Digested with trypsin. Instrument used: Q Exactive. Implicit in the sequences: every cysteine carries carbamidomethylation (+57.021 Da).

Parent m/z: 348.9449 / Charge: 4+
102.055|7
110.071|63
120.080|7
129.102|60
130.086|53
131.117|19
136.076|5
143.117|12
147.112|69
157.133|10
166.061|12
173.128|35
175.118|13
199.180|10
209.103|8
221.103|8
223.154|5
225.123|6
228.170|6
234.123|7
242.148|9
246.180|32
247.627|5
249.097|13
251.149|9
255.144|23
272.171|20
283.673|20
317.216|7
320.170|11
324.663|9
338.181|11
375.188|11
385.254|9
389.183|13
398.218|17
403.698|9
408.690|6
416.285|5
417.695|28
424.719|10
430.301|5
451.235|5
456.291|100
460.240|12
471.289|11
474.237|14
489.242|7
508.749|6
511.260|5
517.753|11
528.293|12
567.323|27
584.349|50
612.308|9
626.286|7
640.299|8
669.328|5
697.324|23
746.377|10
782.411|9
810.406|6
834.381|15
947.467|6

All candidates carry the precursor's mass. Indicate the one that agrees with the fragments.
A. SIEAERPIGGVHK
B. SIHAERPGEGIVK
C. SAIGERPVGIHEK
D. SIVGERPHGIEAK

Answer: B, SIHAERPGEGIVK. The b and y ions that match come to 2 for A, 9 for B, 1 for C and 2 for D.

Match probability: 99%
Peaks accounted for:
y1 147.112
y2 246.180
y4 416.285
y10++ 528.293
y11+++ 398.218
b3 338.181
b8++ 424.719
b9++ 489.242
b10++ 517.753
y1-H2O 129.102
y1-NH3 130.086
y2-H2O 228.170
b3-H2O 320.170
b10-H2O++ 508.749
a2 173.128
imm(E) 102.055
imm(H) 110.071